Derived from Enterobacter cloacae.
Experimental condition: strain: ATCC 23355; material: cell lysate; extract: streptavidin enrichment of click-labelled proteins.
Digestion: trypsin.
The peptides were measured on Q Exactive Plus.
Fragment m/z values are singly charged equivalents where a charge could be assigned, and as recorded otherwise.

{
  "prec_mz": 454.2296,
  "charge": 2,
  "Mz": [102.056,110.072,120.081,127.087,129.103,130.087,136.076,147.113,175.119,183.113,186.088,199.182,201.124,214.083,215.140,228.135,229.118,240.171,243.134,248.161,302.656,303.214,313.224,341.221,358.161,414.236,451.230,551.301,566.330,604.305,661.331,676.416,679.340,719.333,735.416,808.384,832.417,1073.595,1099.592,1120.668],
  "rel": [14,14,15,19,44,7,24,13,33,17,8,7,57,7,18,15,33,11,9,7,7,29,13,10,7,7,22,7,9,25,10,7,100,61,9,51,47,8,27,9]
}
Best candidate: VEEVFER - firm
PTMs: none
Molecular formula: C40H62N10O14
Theoretical neutral mass: 906.4447 Da
Intensity explained: 44%
Backbone bonds with an ion: 6 of 6
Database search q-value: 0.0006
Taxon: Enterobacter cloacae
Residues whose order the peaks leave open: none
Identified fragments:
- 175.119: y1
- 451.230: y3
- 679.340: y5
- 808.384: y6
- 229.118: b2
- 358.161: b3
- 604.305: b5
- 661.331: y5-H2O
- 201.124: a2
- 102.056: Imm-E
- 120.081: Imm-F